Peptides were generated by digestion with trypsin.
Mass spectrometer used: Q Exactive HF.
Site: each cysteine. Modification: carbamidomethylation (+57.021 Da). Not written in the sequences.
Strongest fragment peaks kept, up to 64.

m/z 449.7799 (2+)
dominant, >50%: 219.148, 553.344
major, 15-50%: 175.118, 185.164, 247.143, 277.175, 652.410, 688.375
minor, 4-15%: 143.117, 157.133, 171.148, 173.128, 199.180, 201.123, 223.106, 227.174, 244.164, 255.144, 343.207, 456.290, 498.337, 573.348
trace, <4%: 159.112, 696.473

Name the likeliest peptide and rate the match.
FVVPLAPR, probability 99%

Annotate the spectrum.
175.118 = y(1) | 343.207 = y(3) | 456.290 = y(4) | 553.344 = y(5) | 277.175 = y(5) 2+ | 652.410 = y(6) | 247.143 = b(2) | 255.144 = y(2)-NH3 | 219.148 = a(2)

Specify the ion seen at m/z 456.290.
For m/z 456.290, the assignment is y(4): the last 4 residues (LAPR), charge 1+.